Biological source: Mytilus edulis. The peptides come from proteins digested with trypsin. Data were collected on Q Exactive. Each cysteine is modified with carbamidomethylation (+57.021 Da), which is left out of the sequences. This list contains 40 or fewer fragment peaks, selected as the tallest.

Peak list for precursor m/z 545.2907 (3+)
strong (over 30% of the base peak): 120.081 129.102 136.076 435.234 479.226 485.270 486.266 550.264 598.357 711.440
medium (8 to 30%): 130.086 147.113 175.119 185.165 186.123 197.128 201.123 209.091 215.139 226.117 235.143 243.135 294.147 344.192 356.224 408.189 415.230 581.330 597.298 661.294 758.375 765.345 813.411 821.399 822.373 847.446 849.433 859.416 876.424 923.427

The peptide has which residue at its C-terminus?
Lysine (K)

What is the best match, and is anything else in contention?
NKLELLTGSQSANMK
P(correct): 0.98

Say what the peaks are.
129.102	y1-H2O
130.086	y1-NH3
147.113	y1
226.117	b2-NH3
243.135	b4++
356.224	b3
485.270	b4
550.264	y5
581.330	b5-NH3
598.357	b5
661.294	y6-NH3
711.440	b6
765.345	y7
822.373	y8
923.427	y9